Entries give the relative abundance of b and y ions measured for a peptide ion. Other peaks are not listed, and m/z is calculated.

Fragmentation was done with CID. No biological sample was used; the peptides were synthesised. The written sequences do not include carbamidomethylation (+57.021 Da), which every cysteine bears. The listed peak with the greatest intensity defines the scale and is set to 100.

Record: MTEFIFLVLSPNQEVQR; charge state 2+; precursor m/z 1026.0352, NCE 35
mz[402.25]=1 y3
mz[531.29]=1 y4
mz[622.29]=2 b5
mz[769.36]=2 b6
mz[773.39]=2 y6
mz[870.44]=65 y7
mz[882.44]=6 b7
mz[957.47]=100 y8
mz[981.51]=22 b8
mz[1070.56]=36 y9
mz[1094.60]=33 b9
mz[1169.63]=14 y10
mz[1181.63]=20 b10
mz[1282.71]=5 y11
mz[1429.78]=4 y12
mz[1520.78]=1 b13
mz[1748.89]=3 b15
mz[1876.95]=2 b16

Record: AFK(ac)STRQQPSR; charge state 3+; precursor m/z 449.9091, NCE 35
mz[219.11]=6 b2
mz[359.20]=9 y3
mz[367.20]=4 b6^2
mz[386.21]=3 y6^2
mz[389.22]=16 b3
mz[431.23]=2 b7^2
mz[436.74]=8 y7^2
mz[476.25]=1 b4
mz[480.25]=65 y8^2
mz[487.26]=2 y4
mz[495.26]=6 b8^2
mz[565.31]=100 y9^2
mz[615.32]=3 y5
mz[638.84]=5 y10^2

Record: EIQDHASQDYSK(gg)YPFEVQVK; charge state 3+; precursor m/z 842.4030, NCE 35
mz[246.18]=2 y2
mz[312.14]=2 b5^2
mz[371.19]=2 b3
mz[374.24]=25 y3
mz[375.21]=6 y6^2
mz[423.74]=9 y7^2
mz[455.21]=2 b8^2
mz[473.31]=37 y4
mz[486.22]=2 b4
mz[505.27]=12 y8^2
mz[512.72]=2 b9^2
mz[594.25]=3 b10^2
mz[602.35]=18 y5
mz[623.28]=6 b5
mz[626.34]=11 y9^2
mz[637.77]=2 b11^2
mz[669.86]=23 y10^2
mz[694.32]=14 b6
mz[749.42]=18 y6
mz[751.39]=49 y11^2
mz[758.84]=24 b12^2
mz[781.35]=10 b7
mz[808.90]=14 y12^2
mz[846.47]=49 y7
mz[872.93]=4 y13^2
mz[888.89]=3 b14^2
mz[909.41]=15 b8
mz[916.45]=2 y14^2
mz[951.97]=8 y15^2
mz[962.43]=4 b15^2
mz[1009.54]=100 y8
mz[1020.49]=9 y16^2
mz[1024.43]=36 b9
mz[1026.95]=8 b16^2
mz[1076.48]=9 b17^2
mz[1078.01]=9 y17^2
mz[1140.51]=9 b18^2
mz[1142.04]=10 y18^2
mz[1187.50]=52 b10
mz[1190.05]=12 b19^2
mz[1251.67]=6 y9
mz[1274.53]=22 b11
mz[1338.71]=6 y10
mz[1516.67]=2 b12
mz[1679.73]=2 b13

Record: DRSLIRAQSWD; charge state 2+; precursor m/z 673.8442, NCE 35
mz[272.14]=2 b2
mz[470.77]=2 b8^2
mz[514.29]=2 b9^2
mz[585.34]=5 b5
mz[607.33]=11 b10^2
mz[616.33]=100 y10^2
mz[741.44]=1 b6
mz[762.35]=2 y6
mz[875.44]=2 y7
mz[988.52]=2 y8
mz[1075.55]=5 y9

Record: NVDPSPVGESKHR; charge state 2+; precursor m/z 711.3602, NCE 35
mz[312.18]=4 y2
mz[329.15]=2 b3
mz[455.25]=15 y8^2
mz[513.23]=1 b5
mz[527.30]=2 y4
mz[547.29]=100 y10^2
mz[604.80]=12 y11^2
mz[610.28]=1 b6
mz[624.30]=2 b12^2
mz[654.34]=3 y12^2
mz[656.35]=2 y5
mz[895.42]=1 b9
mz[909.49]=6 y8
mz[996.52]=1 y9
mz[1093.57]=10 y10
mz[1110.54]=2 b11
mz[1208.60]=2 y11
mz[1247.60]=4 b12

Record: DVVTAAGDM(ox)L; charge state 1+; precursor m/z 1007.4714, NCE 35
mz[314.17]=1 b3
mz[394.16]=6 y3
mz[415.22]=3 b4
mz[451.19]=8 y4
mz[486.26]=9 b5
mz[522.22]=93 y5
mz[557.29]=52 b6
mz[593.26]=58 y6
mz[614.31]=15 b7
mz[694.31]=88 y7
mz[729.34]=33 b8
mz[793.38]=42 y8
mz[876.38]=100 b9

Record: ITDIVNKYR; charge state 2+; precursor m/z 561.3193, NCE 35
mz[175.12]=12 y1
mz[215.14]=17 b2
mz[330.17]=32 b3
mz[338.18]=33 y2
mz[340.20]=5 y5^2
mz[392.73]=3 b7^2
mz[396.74]=6 y6^2
mz[443.25]=26 b4
mz[454.25]=27 y7^2
mz[466.28]=4 y3
mz[474.26]=11 b8^2
mz[504.78]=93 y8^2
mz[542.32]=57 b5
mz[580.32]=72 y4
mz[656.36]=6 b6
mz[679.39]=100 y5
mz[784.46]=21 b7
mz[792.47]=24 y6
mz[907.50]=55 y7
mz[947.52]=11 b8
mz[1008.55]=10 y8